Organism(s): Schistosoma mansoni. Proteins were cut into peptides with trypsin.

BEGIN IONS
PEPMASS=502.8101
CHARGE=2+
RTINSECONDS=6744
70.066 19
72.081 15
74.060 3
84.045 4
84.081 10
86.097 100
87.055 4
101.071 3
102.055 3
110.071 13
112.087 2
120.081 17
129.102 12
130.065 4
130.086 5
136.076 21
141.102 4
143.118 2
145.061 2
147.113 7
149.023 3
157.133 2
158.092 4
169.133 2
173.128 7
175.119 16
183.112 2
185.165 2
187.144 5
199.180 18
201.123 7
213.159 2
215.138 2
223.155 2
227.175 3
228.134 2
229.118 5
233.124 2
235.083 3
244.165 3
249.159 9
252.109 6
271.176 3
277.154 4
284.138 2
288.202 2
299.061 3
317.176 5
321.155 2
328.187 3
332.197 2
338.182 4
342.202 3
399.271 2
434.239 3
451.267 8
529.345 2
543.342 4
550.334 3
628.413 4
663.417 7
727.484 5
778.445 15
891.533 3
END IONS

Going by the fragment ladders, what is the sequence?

Converting the precursor at m/z 502.8101 (2+) to neutral mass gives 1003.606 Da.

The y ladder begins at 19.018 (water plus a proton) and is read from the C-terminus:
y1 175.119: +156.101 = R
y2 288.202: +113.083 = L/I
y3 451.267: +163.065 = Y
y4 550.334: +99.067 = V
y5 663.417: +113.083 = L/I
y6 778.445: +115.028 = D
y7 891.533: +113.088 = L/I
Gap from the last y ion to MH+: 113.08 = L/I

The b series is read from the N-terminus and starts from a proton (1.007):
b2 227.175: +226.168 = possibly L/I + L/I
b3 342.202: +115.027 = D

The matched peptide reads IIDIVYLR and has a calculated mass of 1003.607 Da. The steps do not tell L from I, so the letters chosen there are not shown by the ladders.

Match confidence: almost certain, 99%
Identified fragments: 72.081 is immonium V, 86.097 is immonium L/I, 112.087 is immonium R-NH3, 136.076 is immonium Y, 158.092 is y1-NH3, 175.119 is y1, 185.165 is int(IV-CO), 199.180 is a2, 201.123 is int(ID-CO), 213.159 is int(IV), 227.175 is b2, 229.118 is int(ID), 249.159 is int(YL-CO), 271.176 is y2-NH3, 277.154 is int(YL), 288.202 is y2, 328.187 is int(DIV), 342.202 is b3, 434.239 is y3-NH3, 451.267 is y3, 550.334 is y4, 663.417 is y5, 778.445 is y6, 891.533 is y7